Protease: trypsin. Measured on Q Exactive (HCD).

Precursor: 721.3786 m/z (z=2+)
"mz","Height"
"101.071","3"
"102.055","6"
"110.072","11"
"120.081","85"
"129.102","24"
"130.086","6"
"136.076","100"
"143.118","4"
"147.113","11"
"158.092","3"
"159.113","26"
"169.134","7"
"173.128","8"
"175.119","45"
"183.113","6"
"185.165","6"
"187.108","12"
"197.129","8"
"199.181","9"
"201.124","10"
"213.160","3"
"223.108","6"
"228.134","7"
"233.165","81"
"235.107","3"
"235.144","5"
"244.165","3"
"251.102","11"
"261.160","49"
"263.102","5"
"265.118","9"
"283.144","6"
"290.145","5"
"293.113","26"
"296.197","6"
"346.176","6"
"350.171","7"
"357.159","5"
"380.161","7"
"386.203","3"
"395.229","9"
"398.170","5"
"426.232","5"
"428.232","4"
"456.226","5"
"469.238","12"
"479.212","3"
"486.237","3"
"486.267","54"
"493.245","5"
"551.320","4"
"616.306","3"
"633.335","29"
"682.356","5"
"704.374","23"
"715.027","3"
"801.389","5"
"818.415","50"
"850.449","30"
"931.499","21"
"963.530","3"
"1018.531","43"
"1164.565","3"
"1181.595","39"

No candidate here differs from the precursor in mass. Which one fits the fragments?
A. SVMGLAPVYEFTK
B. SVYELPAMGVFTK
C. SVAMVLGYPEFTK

It is B, SVYELPAMGVFTK. b and y ion matches: 3 for A, 9 for B and 3 for C.

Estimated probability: 0.90
Fragment assignments: 102.06 = immonium E, 120.08 = immonium F, 129.10 = y1-H2O, 130.09 = y1-NH3, 136.08 = immonium Y, 147.11 = y1, 159.11 = a2, 187.11 = b2, 350.17 = b3, 357.16 = int(PAMG), 395.23 = y3, 456.23 = int(PAMGV), 479.21 = b4, 551.32 = y5, 682.36 = y6, 850.45 = y8, 963.53 = y9